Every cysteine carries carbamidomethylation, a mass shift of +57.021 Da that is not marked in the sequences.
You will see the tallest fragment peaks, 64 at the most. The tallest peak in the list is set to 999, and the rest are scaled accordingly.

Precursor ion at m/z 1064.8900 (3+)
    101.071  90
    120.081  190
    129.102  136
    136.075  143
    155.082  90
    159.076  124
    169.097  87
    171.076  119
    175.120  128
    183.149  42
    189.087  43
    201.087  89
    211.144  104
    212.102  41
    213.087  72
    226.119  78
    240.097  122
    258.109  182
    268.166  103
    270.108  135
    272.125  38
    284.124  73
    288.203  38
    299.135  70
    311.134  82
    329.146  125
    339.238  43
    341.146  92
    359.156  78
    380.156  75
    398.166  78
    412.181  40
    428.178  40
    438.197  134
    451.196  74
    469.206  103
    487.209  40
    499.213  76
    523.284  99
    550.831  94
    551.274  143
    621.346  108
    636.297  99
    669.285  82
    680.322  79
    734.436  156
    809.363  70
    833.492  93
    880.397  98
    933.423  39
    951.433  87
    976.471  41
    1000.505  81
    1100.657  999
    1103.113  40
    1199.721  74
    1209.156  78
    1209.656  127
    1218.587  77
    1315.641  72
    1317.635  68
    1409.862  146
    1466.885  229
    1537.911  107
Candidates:
  STSASAEAAPDGPALEEAAGPLVPGLVLGGFGKR (90%)
Modified residues: none; Molecular formula: C140H226N38O47; Precursor error: +0.6 ppm; Source protein: ATP-dependent RNA helicase DDX51 (DDX51, Q8N8A6); Protein positions: 136-169; Protein's organism: Homo sapiens; Precursor neutral mass: 3191.648 Da; Order taken from the database: S1-T2, S3-A9, P10-D11, G12-A18, P21-L22, P24-L26, G29-K33
Peak identities:
    101.071  90 "?"
    120.081  190 "Imm-F"
    129.102  136 "?"
    136.075  143 "?"
    155.082  90 "internal GP"
    159.076  124 "internal SA"
    169.097  87 "internal AP"
    171.076  119 "b2-H2O"
    175.120  128 "y1"
    183.149  42 "internal PL-CO"
    189.087  43 "b2"
    201.087  89 "internal AE"
    211.144  104 "internal PL"
    212.102  41 "?"
    213.087  72 "internal PD"
    226.119  78 "internal GPA"
    240.097  122 "?"
    258.109  182 "b3-H2O"
    268.166  103 "internal GPL"
    270.108  135 "internal PDG"
    272.125  38 "internal AEA"
    284.124  73 "internal APD"
    288.203  38 "?"
    299.135  70 "?"
    311.134  82 "?"
    329.146  125 "b4-H2O"
    339.238  43 "?"
    341.146  92 "internal APDG"
    359.156  78 "internal ASAE"
    380.156  75 "?"
    398.166  78 "?"
    412.181  40 "?"
    428.178  40 "?"
    438.197  134 "internal PDGPA"
    451.196  74 "?"
    469.206  103 "?"
    487.209  40 "b6-H2O"
    499.213  76 "?"
    523.284  99 "?"
    550.831  94 "y11^2"
    551.274  143 "?"
    621.346  108 "y6"
    636.297  99 "?"
    669.285  82 "?"
    680.322  79 "?"
    734.436  156 "y7"
    809.363  70 "?"
    833.492  93 "y8"
    880.397  98 "?"
    933.423  39 "?"
    951.433  87 "?"
    976.471  41 "?"
    1000.505  81 "?"
    1100.657  999 "y11"
    1103.113  40 "y23^2"
    1199.721  74 "y12"
    1209.156  78 "y25^2"
    1209.656  127 "y25^2 isotope"
    1218.587  77 "?"
    1315.641  72 "?"
    1317.635  68 "?"
    1409.862  146 "y14"
    1466.885  229 "y15"
    1537.911  107 "y16"

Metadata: Source species: Homo sapiens. Recorded for this sample: material: peripheral blood mononuclear cells; treatment: inflammatory stimulation plus dexamethasone; extract: nuclear proteins; method: Q Exactive LC-MS/MS. Enzyme: trypsin. The spectra were recorded with HCD fragmentation.